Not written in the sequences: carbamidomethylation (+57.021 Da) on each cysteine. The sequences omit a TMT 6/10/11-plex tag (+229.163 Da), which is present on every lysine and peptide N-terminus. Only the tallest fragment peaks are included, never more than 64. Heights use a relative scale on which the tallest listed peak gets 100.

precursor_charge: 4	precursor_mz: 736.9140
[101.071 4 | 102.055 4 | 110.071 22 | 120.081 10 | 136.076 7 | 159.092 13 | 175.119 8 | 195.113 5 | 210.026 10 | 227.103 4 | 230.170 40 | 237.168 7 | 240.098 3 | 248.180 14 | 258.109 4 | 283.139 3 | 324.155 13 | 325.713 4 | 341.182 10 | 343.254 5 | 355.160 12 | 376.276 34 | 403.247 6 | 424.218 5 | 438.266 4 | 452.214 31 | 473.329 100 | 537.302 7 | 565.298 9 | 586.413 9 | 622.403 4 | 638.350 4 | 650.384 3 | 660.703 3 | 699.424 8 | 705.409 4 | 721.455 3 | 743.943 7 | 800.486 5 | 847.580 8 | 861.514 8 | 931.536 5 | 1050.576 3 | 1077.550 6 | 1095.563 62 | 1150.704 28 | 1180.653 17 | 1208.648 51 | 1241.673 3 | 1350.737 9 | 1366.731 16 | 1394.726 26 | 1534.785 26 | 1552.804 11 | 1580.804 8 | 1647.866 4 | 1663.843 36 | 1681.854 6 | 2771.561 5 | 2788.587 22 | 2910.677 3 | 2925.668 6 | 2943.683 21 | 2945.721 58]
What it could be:
1. LVEQHGSDIWWTLPPEQLLPK, secure, 99%
Modifications: only the fixed ones | Precursor error: +0.2 ppm | Share of listed intensity explained: 66% | Bond coverage: 11 of 20 | Organism: Homo sapiens | Order not fixed by the main ion series: V2-Q4, H5-D8, P14-L18
Ion assignments:
y1: 376.276
y2: 473.329
y2 2+: 237.168
y3: 586.413
y8: 1150.704
b1: 343.254
b4: 699.424
b8: 1095.563
b9: 1208.648
b10: 1394.726
b11: 1580.804
b12: 1681.854
b8-H2O: 1077.550
b12-H2O: 1663.843
a9: 1180.653
a10: 1366.731
a11: 1552.804
int PP: 195.113
int PE: 227.103
int EQ-H2O: 240.098
int EQ: 258.109
int PPE: 324.155
int PEQ: 355.160
int PPEQ: 452.214
int PPEQL: 565.298
immonium Q: 101.071
immonium E: 102.055
immonium H: 110.071
immonium W: 159.092
tag ion: 230.170

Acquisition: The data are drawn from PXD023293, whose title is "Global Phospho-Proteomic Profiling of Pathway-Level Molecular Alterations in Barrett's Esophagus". The analysed material came from Homo sapiens. Recorded for this sample: material: esophageal biopsy; multiplexed: Barrett's esophagus, paired adjacent normal and non-Barrett's control biopsies. Peptides were generated by digestion with trypsin. The peptides were measured on Q Exactive HF-X. Note that fragments of known charge are reported as if singly charged.